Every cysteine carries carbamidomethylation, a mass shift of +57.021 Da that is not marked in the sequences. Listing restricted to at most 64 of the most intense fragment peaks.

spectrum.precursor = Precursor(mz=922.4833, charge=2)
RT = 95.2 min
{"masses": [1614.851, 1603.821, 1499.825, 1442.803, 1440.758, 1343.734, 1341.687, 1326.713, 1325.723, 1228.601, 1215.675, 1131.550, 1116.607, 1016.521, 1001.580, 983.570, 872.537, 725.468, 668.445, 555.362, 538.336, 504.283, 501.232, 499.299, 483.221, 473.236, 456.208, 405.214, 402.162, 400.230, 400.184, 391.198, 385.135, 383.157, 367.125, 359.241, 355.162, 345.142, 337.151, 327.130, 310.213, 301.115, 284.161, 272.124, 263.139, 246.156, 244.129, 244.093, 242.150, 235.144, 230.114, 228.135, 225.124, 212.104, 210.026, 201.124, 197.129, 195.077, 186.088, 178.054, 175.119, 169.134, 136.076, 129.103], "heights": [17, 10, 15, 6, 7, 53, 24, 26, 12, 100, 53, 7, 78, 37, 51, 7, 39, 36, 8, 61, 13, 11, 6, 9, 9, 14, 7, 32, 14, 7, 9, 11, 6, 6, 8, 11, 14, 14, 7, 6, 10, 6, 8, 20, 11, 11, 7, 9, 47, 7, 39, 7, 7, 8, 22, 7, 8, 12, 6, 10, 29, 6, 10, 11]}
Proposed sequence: TQDGVQVDEFGLPVLAR (prob. 0.99)
Formula: C81H130N22O27 | Theoretical neutral mass: 1842.9476 Da | Precursor error: +2.4 ppm | Share of listed intensity explained: 61% | Residues the ladder does not order: T1-Q2, P13-V14
Ion assignments: internal PV-CO 169.134; y1 175.119; internal PV 197.129; b2-H2O 212.104; internal VQ 228.135; b2 230.114; internal QD 244.093; y2 246.156; internal DGV 272.124; internal QDG 301.115; internal LPV 310.213; b3-H2O 327.130; b3 345.142; y3 359.241; b4-NH3 385.135; internal QDGV 400.184; b4 402.162; a5 473.236; b5-H2O 483.221; b5 501.232; y5-NH3 538.336; y5 555.362; y6 668.445; y7 725.468; y8 872.537; y9-H2O 983.570; y9 1001.580; y10 1116.607; y11 1215.675; y12-H2O 1325.723; y12-NH3 1326.713; y12 1343.734; y13 1442.803; y14 1499.825; y15 1614.851
Further peaks fit a co-eluting peptide: IQYVLPDGSMLEVGPAR [z=2] - b2 242.150; y4 400.230; b3 405.214; y5 499.299; b4 504.283; y10 1016.521; y11 1131.550; y12 1228.601; y13 1341.687; y14 1440.758; y15 1603.821

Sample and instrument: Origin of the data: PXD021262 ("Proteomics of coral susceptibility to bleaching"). Conditions of this sample: organism: Montipora capitata; material: coral tissue and skeletal matrix. Enzyme used for proteolysis: trypsin. Mass spectrometer Q Exactive, fragmentation HCD.